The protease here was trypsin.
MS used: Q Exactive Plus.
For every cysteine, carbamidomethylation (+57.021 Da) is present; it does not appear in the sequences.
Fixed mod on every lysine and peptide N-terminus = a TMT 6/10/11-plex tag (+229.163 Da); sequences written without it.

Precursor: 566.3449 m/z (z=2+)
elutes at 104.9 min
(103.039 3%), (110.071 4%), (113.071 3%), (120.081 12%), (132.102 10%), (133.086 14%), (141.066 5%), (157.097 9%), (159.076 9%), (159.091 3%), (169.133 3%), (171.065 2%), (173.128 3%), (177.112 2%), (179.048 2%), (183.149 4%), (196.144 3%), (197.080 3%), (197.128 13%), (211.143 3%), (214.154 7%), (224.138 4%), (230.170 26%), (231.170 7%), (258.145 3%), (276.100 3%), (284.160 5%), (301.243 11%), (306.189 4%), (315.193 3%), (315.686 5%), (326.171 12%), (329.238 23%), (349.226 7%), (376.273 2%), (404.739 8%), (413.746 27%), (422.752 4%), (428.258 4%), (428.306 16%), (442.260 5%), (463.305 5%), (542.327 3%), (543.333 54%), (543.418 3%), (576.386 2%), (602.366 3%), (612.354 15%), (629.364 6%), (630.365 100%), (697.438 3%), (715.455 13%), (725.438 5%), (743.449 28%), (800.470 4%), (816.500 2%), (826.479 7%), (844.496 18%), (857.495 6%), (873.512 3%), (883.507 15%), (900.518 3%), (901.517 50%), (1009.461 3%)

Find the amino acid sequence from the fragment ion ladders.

Since the precursor at m/z 566.3449 has charge 2+, its neutral mass is 1130.675 Da.

b-ion series, N-terminus onward, starting at 1.007 (a proton):
b1 329.238: +328.231 = V with the terminal +229.16
b2 428.306: +99.068 = V
b3 543.333: +115.027 = D
b4 630.365: +87.032 = S
b5 743.449: +113.084 = L/I
b6 844.496: +101.047 = T
b7 901.517: +57.021 = G
From: last b ion; to: whole peptide (MH+ - H2O); difference: 212.15 = a gap (could be L/I + V, in either order)

That gives VVDSLTG[212.15 Da]; these steps do not settle the rest. Leu and Ile weigh the same, so both are written L.

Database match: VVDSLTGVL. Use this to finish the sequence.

212.15 = VL (calculated 212.152)
Total: 1130.675 Da calculated, 1130.675 Da from the precursor.

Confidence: 99%
Annotation: 132.102 = y1, 141.066 = int(TG-H2O), 157.097 = int(GV), 159.076 = int(TG), 230.170 = tag ion, 231.170 = y2, 258.145 = int(TGV), 301.243 = a1, 329.238 = b1, 428.306 = b2, 543.333 = b3, 602.366 = a4, 612.354 = b4-H2O, 630.365 = b4, 715.455 = a5, 725.438 = b5-H2O, 743.449 = b5, 816.500 = a6, 826.479 = b6-H2O, 844.496 = b6, 883.507 = b7-H2O, 901.517 = b7